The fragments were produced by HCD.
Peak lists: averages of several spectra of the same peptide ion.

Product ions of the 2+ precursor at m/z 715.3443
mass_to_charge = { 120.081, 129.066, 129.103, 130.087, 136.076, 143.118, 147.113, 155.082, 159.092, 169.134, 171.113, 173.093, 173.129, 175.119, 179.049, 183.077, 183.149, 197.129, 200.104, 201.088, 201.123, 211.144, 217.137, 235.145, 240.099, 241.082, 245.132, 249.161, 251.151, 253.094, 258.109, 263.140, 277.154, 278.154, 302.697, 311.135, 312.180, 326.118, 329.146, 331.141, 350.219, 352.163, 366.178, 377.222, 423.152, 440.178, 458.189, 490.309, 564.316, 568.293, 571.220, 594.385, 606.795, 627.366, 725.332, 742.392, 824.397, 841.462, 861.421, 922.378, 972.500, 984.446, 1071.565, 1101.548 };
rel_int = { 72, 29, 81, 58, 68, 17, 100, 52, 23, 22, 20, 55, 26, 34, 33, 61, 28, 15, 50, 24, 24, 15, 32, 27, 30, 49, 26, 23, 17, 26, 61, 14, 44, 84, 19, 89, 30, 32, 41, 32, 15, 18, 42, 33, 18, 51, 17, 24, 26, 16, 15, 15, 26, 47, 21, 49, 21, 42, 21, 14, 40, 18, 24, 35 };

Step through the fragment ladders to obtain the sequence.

The neutral mass is 1428.674 Da for the 2+ precursor at m/z 715.3443.

y ladder, starting at 19.018 for water plus a proton, read from the C-terminus:
y1 147.113: +128.095 = K
y2 278.154: +131.041 = M
y3 377.222: +99.068 = V
y4 490.309: +113.087 = L/I
y5 627.366: +137.057 = H
y6 742.392: +115.026 = D
y7 841.462: +99.070 = V
y8 972.500: +131.038 = M
y9 1101.548: +129.048 = E
Gap from the last y ion to MH+: 328.13 = a gap that this step does not resolve

b-ion series, N-terminus onward, starting at 1.007 (a proton):
b2 201.088: +200.081 = tentatively A + E, or C + P, order unknown
b3 329.146: +128.058 = Q
b4 458.189: +129.043 = E

From these steps alone: <200.081>QEMVDHLVMK. Read L as L or I.

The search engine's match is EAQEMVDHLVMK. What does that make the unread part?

Gap 200.081 -> EA (200.080)
Peptide mass: 1428.674 Da (calculated).

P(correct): 99%
Marked peaks: 129.103: y1-H2O | 130.087: y1-NH3 | 147.113: y1 | 173.093: a2 | 183.077: b2-H2O | 200.104: internal AQ | 201.088: b2 | 240.099: internal QE-H2O | 251.151: internal HL | 253.094: internal DH | 258.109: internal QE | 278.154: y2 | 311.135: b3-H2O | 329.146: b3 | 350.219: internal HLV | 352.163: internal VDH | 366.178: internal DHL | 377.222: y3 | 440.178: b4-H2O | 458.189: b4 | 490.309: y4 | 571.220: b5-H2O | 606.795: y10-NH3^2+ | 627.366: y5 | 742.392: y6 | 841.462: y7 | 922.378: b8-H2O | 972.500: y8 | 1101.548: y9